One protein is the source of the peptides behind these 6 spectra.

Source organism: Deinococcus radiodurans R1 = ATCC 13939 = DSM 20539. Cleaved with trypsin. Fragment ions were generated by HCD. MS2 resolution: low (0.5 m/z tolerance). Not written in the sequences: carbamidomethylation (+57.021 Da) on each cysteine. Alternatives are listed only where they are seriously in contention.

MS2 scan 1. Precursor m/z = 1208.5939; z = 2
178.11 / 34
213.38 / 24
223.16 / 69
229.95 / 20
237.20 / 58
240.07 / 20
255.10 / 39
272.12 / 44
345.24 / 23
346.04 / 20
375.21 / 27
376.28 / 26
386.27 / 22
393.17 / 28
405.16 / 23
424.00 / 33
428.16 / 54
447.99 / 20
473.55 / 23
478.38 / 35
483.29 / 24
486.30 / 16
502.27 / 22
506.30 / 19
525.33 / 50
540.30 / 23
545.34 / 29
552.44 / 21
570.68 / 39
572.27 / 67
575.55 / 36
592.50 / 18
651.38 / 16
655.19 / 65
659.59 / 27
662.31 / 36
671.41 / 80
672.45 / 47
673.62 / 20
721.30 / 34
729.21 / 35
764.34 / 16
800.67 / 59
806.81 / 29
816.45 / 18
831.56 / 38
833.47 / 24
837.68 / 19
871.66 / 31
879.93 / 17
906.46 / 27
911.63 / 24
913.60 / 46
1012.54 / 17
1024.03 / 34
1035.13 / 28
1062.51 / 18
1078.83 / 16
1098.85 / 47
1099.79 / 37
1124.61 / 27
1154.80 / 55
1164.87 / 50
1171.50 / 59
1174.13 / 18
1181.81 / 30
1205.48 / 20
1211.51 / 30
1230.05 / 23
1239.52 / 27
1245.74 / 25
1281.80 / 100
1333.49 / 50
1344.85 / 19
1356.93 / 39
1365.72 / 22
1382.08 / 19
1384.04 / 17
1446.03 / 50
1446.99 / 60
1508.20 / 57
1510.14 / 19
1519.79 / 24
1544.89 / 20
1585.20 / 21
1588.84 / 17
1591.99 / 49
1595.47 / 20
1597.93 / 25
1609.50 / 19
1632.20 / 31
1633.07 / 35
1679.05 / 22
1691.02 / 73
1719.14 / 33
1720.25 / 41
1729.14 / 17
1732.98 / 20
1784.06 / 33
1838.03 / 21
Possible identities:
* YTQLQSSYTVM[Oxidation]NLSIVNGEPR: confident, 99%
Peaks accounted for: 237.20: a(2)+, 272.12: y(2)+, 375.21: b(3)-H2O+, 393.17: b(3)+, 506.30: b(4)+, 572.27: y(5)+, 671.41: y(6)+, 721.30: b(6)+, 871.66: y(8)+, 1012.54: y(18)++, 1098.85: y(10)+, 1099.79: y(10)+ iso1, 1171.50: b(10)+, 1245.74: y(11)+, 1344.85: y(12)+, 1446.03: y(13)+

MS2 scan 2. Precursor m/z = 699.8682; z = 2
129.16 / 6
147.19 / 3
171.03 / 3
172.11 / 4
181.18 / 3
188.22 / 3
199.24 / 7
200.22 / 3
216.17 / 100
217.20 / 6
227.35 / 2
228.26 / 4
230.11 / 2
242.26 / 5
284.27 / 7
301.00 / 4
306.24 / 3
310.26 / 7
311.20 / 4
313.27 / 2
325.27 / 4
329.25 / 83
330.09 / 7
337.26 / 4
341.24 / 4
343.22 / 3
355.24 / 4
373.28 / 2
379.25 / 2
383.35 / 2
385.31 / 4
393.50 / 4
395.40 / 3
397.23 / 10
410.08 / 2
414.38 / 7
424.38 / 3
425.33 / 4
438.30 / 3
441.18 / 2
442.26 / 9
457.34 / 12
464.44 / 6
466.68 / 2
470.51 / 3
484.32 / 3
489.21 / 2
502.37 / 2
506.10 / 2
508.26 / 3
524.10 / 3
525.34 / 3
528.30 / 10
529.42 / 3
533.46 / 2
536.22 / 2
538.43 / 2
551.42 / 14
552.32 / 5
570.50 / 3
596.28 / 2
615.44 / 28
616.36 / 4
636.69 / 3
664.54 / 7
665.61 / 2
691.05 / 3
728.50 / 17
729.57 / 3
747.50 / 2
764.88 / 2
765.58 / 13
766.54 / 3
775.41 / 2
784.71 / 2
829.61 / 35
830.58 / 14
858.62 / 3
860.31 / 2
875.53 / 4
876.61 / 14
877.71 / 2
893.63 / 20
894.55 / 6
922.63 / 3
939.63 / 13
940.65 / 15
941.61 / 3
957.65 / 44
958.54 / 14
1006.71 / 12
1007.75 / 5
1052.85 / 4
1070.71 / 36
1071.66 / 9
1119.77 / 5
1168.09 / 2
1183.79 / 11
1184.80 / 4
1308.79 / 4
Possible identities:
* TNLLQTISAM[Oxidation]YK: confident, 99%
Peaks accounted for: 147.19: y(1)+, 188.22: a(2)+, 199.24: b(2)-NH3+, 216.17: b(2)+, 310.26: y(2)+, 329.25: b(3)+, 414.38: a(4)+, 424.38: b(4)-H2O+, 425.33: b(4)-NH3+, 442.26: b(4)+, 457.34: y(3)+, 528.30: y(4)+, 529.42: y(4)+ iso1, 570.50: b(5)+, 615.44: y(5)+, 616.36: y(5)+ iso1, 728.50: y(6)+, 729.57: y(6)+ iso1, 784.71: b(7)+, 829.61: y(7)+, 830.58: y(7)+ iso1, 939.63: y(8)-H2O+, 940.65: y(8)-NH3+, 941.61: y(8)-NH3+ iso1, 957.65: y(8)+, 958.54: y(8)+ iso1, 1070.71: y(9)+, 1183.79: y(10)+, 1184.80: y(10)+ iso1

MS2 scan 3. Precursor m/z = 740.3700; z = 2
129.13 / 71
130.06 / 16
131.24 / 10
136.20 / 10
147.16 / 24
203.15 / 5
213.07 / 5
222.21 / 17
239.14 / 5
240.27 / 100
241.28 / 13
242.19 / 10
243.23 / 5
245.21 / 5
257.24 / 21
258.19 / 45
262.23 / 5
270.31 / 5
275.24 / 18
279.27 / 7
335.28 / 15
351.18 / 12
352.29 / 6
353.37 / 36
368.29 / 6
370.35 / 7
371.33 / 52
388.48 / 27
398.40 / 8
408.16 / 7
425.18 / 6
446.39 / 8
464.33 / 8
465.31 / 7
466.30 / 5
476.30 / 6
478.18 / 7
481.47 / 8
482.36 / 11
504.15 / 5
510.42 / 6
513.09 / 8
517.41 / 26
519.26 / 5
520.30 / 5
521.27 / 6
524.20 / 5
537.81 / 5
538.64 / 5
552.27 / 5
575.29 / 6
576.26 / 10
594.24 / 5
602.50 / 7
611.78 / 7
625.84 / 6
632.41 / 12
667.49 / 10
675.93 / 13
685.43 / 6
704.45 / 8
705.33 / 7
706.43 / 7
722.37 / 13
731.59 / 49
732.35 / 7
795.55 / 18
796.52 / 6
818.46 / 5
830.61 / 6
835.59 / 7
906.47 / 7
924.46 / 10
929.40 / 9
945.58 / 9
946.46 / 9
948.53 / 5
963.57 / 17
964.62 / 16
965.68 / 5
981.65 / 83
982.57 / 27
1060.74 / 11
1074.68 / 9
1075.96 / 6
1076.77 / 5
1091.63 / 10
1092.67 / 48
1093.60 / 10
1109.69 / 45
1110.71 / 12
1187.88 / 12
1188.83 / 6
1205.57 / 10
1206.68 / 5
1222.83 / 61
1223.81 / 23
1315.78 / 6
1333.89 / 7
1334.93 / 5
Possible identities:
* EKLQGEYDELQK: confident, 99%
Peaks accounted for: 129.13: y(1)-H2O+, 136.20: imm(Y), 147.16: y(1)+, 240.27: b(2)-H2O+, 257.24: y(2)-H2O+, 258.19: b(2)+, 275.24: y(2)+, 353.37: b(3)-H2O+, 370.35: y(3)-H2O+, 371.33: b(3)+, 388.48: y(3)+, 398.40: y(6)++, 481.47: b(4)-H2O+, 517.41: y(4)+, 632.41: y(5)+, 667.49: b(6)-H2O+ or b(11)++, 675.93: y(11)++, 685.43: b(6)+, 731.59: prec-H2O++, 795.55: y(6)+, 796.52: y(6)+ iso1, 830.61: b(7)-H2O+, 906.47: y(7)-H2O+, 924.46: y(7)+, 945.58: b(8)-H2O+, 946.46: b(8)-NH3+, 963.57: b(8)+, 981.65: y(8)+, 982.57: y(8)+ iso1, 1074.68: b(9)-H2O+, 1091.63: y(9)-H2O+, 1092.67: b(9)+, 1093.60: b(9)+ iso1, 1109.69: y(9)+, 1110.71: y(9)+ iso1, 1205.57: b(10)+, 1206.68: b(10)+ iso1, 1222.83: y(10)+, 1223.81: y(10)+ iso1, 1315.78: b(11)-H2O+

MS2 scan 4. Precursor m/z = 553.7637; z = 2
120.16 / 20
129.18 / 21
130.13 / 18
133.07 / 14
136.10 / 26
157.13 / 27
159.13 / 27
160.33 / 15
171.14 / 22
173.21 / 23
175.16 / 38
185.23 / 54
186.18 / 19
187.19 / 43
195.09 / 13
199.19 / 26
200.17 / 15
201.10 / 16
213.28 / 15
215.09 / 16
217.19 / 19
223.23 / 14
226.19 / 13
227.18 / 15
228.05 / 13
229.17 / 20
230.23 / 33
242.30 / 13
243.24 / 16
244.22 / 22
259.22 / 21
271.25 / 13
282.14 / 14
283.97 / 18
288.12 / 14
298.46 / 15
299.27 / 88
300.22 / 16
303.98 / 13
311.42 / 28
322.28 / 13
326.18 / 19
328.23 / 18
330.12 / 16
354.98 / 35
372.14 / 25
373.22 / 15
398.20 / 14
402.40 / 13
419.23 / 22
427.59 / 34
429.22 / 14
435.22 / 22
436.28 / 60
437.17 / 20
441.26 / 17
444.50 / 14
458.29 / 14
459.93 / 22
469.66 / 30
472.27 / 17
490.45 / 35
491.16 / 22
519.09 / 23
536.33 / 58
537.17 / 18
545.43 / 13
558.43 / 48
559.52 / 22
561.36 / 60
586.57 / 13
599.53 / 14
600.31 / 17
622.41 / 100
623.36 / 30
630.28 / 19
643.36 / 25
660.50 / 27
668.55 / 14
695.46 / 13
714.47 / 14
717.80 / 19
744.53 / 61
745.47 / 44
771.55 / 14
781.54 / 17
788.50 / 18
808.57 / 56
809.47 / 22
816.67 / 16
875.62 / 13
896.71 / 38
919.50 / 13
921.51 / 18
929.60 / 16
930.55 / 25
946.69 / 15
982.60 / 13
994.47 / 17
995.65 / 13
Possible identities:
* LGQWWNM[Oxidation]R: confident, 99%
Peaks accounted for: 159.13: imm(W), 171.14: b(2)+, 175.16: y(1)+, 271.25: a(3)+, 282.14: b(3)-NH3+, 299.27: b(3)+, 322.28: y(2)+, 419.23: y(3)-NH3+, 436.28: y(3)+, 437.17: y(3)+ iso1, 622.41: y(4)+, 623.36: y(4)+ iso1, 808.57: y(5)+, 809.47: y(5)+ iso1, 919.50: y(6)-NH3+

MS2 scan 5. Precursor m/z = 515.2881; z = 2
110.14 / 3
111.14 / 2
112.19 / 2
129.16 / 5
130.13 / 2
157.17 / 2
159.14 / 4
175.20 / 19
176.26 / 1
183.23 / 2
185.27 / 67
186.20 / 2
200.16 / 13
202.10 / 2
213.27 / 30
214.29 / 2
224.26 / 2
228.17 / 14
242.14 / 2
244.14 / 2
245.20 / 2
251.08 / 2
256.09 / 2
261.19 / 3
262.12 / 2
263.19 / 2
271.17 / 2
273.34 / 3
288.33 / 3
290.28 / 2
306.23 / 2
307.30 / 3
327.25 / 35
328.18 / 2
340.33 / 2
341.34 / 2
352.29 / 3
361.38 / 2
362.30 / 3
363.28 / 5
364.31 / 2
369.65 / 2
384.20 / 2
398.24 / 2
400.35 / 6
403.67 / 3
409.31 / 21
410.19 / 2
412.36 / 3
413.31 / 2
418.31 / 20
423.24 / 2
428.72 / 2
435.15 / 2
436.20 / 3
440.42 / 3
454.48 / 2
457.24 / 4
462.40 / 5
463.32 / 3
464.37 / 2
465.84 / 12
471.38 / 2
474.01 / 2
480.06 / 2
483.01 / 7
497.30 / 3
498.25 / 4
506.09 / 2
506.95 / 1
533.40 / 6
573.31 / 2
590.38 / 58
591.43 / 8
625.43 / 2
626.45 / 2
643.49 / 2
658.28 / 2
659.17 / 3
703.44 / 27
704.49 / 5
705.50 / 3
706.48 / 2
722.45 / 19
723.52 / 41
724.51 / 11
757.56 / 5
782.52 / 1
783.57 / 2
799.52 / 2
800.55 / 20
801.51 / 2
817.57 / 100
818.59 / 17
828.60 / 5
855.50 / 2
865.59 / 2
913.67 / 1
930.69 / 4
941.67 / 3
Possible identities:
* VINIGDKDR: confident, 99%
Peaks accounted for: 175.20: y(1)+, 185.27: a(2)+, 213.27: b(2)+, 290.28: y(2)+, 327.25: b(3)+, 352.29: y(6)++, 409.31: y(7)++, 412.36: a(4)+, 418.31: y(3)+, 440.42: b(4)+, 465.84: y(8)++, 497.30: b(5)+, 533.40: y(4)+, 590.38: y(5)+, 591.43: y(5)+ iso1, 703.44: y(6)+, 704.49: y(6)+ iso1, 722.45: b(7)-H2O+, 723.52: b(7)-NH3+, 724.51: b(7)-NH3+ iso1, 799.52: y(7)-H2O+, 800.55: y(7)-NH3+, 801.51: y(7)-NH3+ iso1, 817.57: y(7)+, 818.59: y(7)+ iso1, 855.50: b(8)+, 930.69: y(8)+

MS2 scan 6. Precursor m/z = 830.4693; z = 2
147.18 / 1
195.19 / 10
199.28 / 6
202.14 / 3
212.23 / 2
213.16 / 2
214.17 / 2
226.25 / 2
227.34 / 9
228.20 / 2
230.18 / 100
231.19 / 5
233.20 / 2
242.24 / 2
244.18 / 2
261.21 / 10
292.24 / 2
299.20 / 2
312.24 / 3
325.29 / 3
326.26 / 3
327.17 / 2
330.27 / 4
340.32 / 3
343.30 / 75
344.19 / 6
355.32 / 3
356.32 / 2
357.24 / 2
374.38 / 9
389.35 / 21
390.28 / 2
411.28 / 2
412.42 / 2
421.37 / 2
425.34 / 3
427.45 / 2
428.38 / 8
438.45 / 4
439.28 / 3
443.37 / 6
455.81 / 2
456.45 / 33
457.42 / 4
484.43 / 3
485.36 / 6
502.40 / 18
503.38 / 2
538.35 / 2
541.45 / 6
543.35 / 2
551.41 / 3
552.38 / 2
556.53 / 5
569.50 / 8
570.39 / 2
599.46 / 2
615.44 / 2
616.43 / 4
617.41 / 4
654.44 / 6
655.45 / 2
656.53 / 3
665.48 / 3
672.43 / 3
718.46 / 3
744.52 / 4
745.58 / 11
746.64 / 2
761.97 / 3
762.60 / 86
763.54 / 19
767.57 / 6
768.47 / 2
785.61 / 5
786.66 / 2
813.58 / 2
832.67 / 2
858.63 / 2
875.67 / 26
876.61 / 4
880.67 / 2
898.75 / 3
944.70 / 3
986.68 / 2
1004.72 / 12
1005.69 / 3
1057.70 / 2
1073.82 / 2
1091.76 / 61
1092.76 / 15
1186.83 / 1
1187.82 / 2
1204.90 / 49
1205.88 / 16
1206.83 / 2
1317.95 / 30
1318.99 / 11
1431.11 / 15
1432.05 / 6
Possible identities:
* TQIIISEIPYQLNK: confident, 99%
Peaks accounted for: 212.23: b(2)-H2O+, 230.18: b(2)+, 261.21: y(2)+, 325.29: b(3)-H2O+, 326.26: b(3)-NH3+, 343.30: b(3)+, 374.38: y(3)+, 428.38: a(4)+, 456.45: b(4)+, 457.42: b(4)+ iso1, 484.43: y(4)-H2O+, 485.36: y(4)-NH3+, 502.40: y(4)+, 503.38: y(4)+ iso1, 541.45: a(5)+, 569.50: b(5)+, 570.39: b(5)+ iso1, 656.53: b(6)+, 665.48: y(5)+, 744.52: y(6)-H2O+, 745.58: y(6)-NH3+, 746.64: y(6)-NH3+ iso1, 762.60: y(6)+, 763.54: y(6)+ iso1, 767.57: b(7)-H2O+, 785.61: b(7)+, 786.66: b(7)+ iso1, 858.63: y(7)-NH3+, 875.67: y(7)+, 876.61: y(7)+ iso1, 880.67: b(8)-H2O+, 898.75: b(8)+, 986.68: y(8)-H2O+, 1004.72: y(8)+, 1005.69: y(8)+ iso1, 1091.76: y(9)+, 1092.76: y(9)+ iso1, 1186.83: y(10)-H2O+, 1204.90: y(10)+, 1205.88: y(10)+ iso1, 1317.95: y(11)+, 1318.99: y(11)+ iso1, 1431.11: y(12)+, 1432.05: y(12)+ iso1

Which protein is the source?
DNA gyrase subunit A (gyrA, Q9RT53).

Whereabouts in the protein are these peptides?
LGQWWNMR (88-95), TQIIISEIPYQLNK (251-264), TNLLQTISAMYK (265-276), YTQLQSSYTVMNLSIVNGEPR (320-340), EKLQGEYDELQK (435-446), VINIGDKDR (791-799).

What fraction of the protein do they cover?
Residues covered: 76; residues in the protein: 812; coverage: 9%.